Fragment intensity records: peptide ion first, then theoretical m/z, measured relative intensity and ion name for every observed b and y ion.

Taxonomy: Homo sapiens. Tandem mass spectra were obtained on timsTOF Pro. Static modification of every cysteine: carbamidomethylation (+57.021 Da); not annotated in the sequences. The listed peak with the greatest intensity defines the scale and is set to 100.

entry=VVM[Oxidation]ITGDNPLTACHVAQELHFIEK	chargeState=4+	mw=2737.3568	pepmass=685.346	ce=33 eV
"m/z (Th)","Int. %","label"
"346.180","56","b(3)"
"389.239","22","y(3)"
"522.280","12","y(8) 2+"
"536.308","43","y(4)"
"673.367","30","y(5)"
"755.877","22","y(12) 2+"
"763.361","21","b(14) 2+"
"841.920","33","y(14) 2+"
"846.403","28","b(8)"
"898.462","68","y(15) 2+"
"915.493","42","y(7)"
"943.455","100","b(9)"
"946.988","54","y(16) 2+"
"1004.009","56","y(17) 2+"
//

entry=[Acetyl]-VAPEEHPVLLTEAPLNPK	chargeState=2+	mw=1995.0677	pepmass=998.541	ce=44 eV
"m/z (Th)","Int. %","label"
"244.166","64","y(2)"
"310.176","47","b(3)"
"358.208","87","y(3)"
"568.261","48","b(5)"
"568.345","56","y(5)"
"639.382","70","y(6)"
"705.320","100","b(6)"
"768.425","78","y(7)"
"802.373","53","b(7)"
"869.473","11","y(8)"
"982.557","48","y(9)"
"1014.525","36","b(9)"
"1127.609","25","b(10)"
"1194.709","66","y(11)"
"1228.657","68","b(11)"
"1291.762","11","y(12)"
"1357.700","46","b(12)"
"1428.737","54","b(13)"
//

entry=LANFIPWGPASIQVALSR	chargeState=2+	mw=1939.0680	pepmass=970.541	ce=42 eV
"m/z (Th)","Int. %","label"
"262.151","9","y(2)"
"299.171","53","b(3)"
"375.235","4","y(3)"
"446.240","100","b(4)"
"446.272","6","y(4)"
"545.341","23","y(5)"
"559.324","82","b(5)"
"656.377","7","b(6)"
"673.399","22","y(6)"
"786.483","8","y(7)"
"842.456","6","b(7)"
"873.515","9","y(8)"
"899.477","12","b(8)"
"944.552","6","y(9)"
"1041.605","17","y(10)"
"1098.627","8","y(11)"
"1284.706","9","y(12)"
"1381.759","37","y(13)"
"1494.810","4","b(14)"
"1494.843","6","y(14)"
//

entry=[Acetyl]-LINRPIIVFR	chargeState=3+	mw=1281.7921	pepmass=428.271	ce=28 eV
"m/z (Th)","Int. %","label"
"270.169","39","b(4) 2+"
"322.187","18","y(2)"
"324.216","18","y(5) 2+"
"372.742","24","y(6) 2+"
"375.237","38","b(6) 2+"
"421.256","37","y(3)"
"450.793","19","y(7) 2+"
"481.313","18","b(8) 2+"
"507.814","71","y(8) 2+"
"534.340","98","y(4)"
"539.330","29","b(4)"
"564.356","99","y(9) 2+"
"636.383","15","b(5)"
"647.424","28","y(5)"
"744.477","100","y(6)"
"749.467","8","b(6)"
"862.551","17","b(7)"
//

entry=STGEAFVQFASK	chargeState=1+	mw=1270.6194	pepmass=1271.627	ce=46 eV
"m/z (Th)","Int. %","label"
"446.188","100","b(5)"
"452.250","44","y(4)"
"580.309","78","y(5)"
"593.257","86","b(6)"
"679.377","84","y(6)"
"692.325","44","b(7)"
"820.384","60","b(8)"
"826.446","56","y(7)"
"897.483","36","y(8)"
"967.452","71","b(9)"
"1038.489","90","b(10)"
"1083.547","73","y(10)"
"1125.521","89","b(11)"
//

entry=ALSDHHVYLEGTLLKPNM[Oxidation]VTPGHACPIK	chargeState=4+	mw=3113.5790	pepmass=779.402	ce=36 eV
"m/z (Th)","Int. %","label"
"260.197","35","y(2)"
"357.250","54","y(3)"
"363.192","46","y(6) 2+"
"380.690","45","b(7) 2+"
"440.229","86","y(8) 2+"
"462.222","54","b(8) 2+"
"490.753","61","y(9) 2+"
"517.280","31","y(4)"
"518.764","47","b(9) 2+"
"524.246","35","b(5)"
"583.285","61","b(10) 2+"
"588.317","14","y(5)"
"611.796","39","b(11) 2+"
"661.305","46","b(6)"
"662.320","40","b(12) 2+"
"670.826","37","y(12) 2+"
"718.862","42","b(13) 2+"
"719.352","35","y(13) 2+"
"725.376","39","y(6)"
"760.374","88","b(7)"
"775.404","52","b(14) 2+"
"782.398","29","y(7)"
"783.400","65","y(14) 2+"
"839.942","39","y(15) 2+"
"879.451","100","y(8)"
"923.437","26","b(8)"
"975.519","37","y(18) 2+"
"980.498","33","y(9)"
"1018.517","34","b(18) 2+"
"1036.521","18","b(9)"
"1040.040","55","y(19) 2+"
"1096.582","14","y(20) 2+"
"1118.575","40","b(20) 2+"
"1165.564","8","b(10)"
"1195.612","57","b(22) 2+"
"1222.585","23","b(11)"
"1226.602","17","y(11)"
"1227.648","26","y(22) 2+"
"1340.645","34","y(12)"
"1379.676","14","b(25) 2+"
"1437.698","6","y(13)"
//

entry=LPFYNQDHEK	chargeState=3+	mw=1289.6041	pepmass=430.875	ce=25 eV
"m/z (Th)","Int. %","label"
"276.155","29","y(2)"
"358.213","34","b(3)"
"413.214","39","y(3)"
"467.207","57","y(7) 2+"
"521.276","22","b(4)"
"528.241","27","y(4)"
"656.300","17","y(5)"
"770.343","100","y(6)"
"933.406","16","y(7)"
"1080.474","41","y(8)"
//

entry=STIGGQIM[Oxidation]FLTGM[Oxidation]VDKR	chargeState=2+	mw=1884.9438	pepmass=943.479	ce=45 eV
"m/z (Th)","Int. %","label"
"302.171","28","b(3)"
"303.214","84","y(2)"
"359.193","32","b(4)"
"418.241","83","y(3)"
"517.309","60","y(4)"
"544.273","60","b(6)"
"657.357","61","b(7)"
"664.345","33","y(5)"
"721.366","100","y(6)"
"822.414","18","y(7)"
"935.498","56","y(8)"
"951.460","87","b(9)"
"1082.566","59","y(9)"
"1165.592","52","b(11)"
"1229.602","13","y(10)"
"1342.686","54","y(11)"
"1369.649","43","b(13)"
//

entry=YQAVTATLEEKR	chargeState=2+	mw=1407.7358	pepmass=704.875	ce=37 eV
"m/z (Th)","Int. %","label"
"292.129","87","b(2)"
"303.214","16","y(2)"
"363.166","100","b(3)"
"432.257","21","y(3)"
"462.235","16","b(4)"
"561.299","39","y(4)"
"634.320","20","b(6)"
"674.383","36","y(5)"
"735.367","17","b(7)"
"775.431","43","y(6)"
"846.468","56","y(7)"
"947.516","48","y(8)"
"1046.584","22","y(9)"
"1106.536","9","b(10)"
"1117.621","91","y(10)"
//